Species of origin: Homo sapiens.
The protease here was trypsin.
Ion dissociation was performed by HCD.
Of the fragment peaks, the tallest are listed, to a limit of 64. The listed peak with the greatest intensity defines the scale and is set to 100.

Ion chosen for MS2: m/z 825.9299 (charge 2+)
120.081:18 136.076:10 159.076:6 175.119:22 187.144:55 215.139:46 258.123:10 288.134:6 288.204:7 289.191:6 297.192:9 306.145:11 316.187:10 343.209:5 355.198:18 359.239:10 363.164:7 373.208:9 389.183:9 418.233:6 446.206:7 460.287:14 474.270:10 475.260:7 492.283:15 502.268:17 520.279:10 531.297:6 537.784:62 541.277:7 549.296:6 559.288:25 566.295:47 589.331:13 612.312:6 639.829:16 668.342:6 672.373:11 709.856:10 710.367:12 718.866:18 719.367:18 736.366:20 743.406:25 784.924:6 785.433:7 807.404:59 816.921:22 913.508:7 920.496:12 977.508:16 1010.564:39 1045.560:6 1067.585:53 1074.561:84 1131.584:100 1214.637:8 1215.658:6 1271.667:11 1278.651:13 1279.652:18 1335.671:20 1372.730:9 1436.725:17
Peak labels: 175.12 [y1+ +R]; 288.20 [y2+ +L]; 359.24 [y3+ +A]; 460.29 [y4+ +T]; 589.33 [y5+ +E]; 736.37 [y6+ +M[+15.9949]]; 807.40 [y7+ +A]; 920.50 [y8+ +L]; 977.51 [y9+ +G]; 1074.56 [y10+ +P]; 537.78 [y10++]; 1131.58 [y11+ +G]; 566.30 [y11++]; 1278.65 [y12+ +F]; 639.83 [y12++]; 1335.67 [y13+ +G]; 668.34 [y13++]; 1436.73 [y14+ +T]; 718.87 [y14++]; 215.14 [b2+ +TL]; 316.19 [b3+ +T]; 373.21 [b4+ +G]; 520.28 [b5+ +F]; 743.41 [y7-CH4SO+]; 913.51 [y9-CH4SO+]; 1010.56 [y10-CH4SO+]; 1067.59 [y11-CH4SO+]; 1271.67 [y13-CH4SO+]; 1372.73 [y14-CH4SO+]; 709.86 [y14-H2O++]; 355.20 [b4-H2O+]; 502.27 [b5-H2O+]; 559.29 [b6-H2O+]; 187.14 [a2+]; 492.28 [a5+]; 816.92 [precursor-H2O++]; 159.08 [int TG]; 288.13 [int TGF-H2O]; 306.15 [int TGF]; 363.16 [int TGFG]; 389.18 [int GLAM[+15.9949]]; 120.08 [immonium F]; 719.37 [y14++ M+1]; 1279.65 [y12+ M+1]
Peptide call: TLTGFGPGLAM[+15.9949]ETALR
Estimated confidence: 0.99
Monoisotopic mass: 1649.8447 Da
Mass error: +0.3 ppm
Bond coverage: 14 of 15
Order taken from the database: T1-L2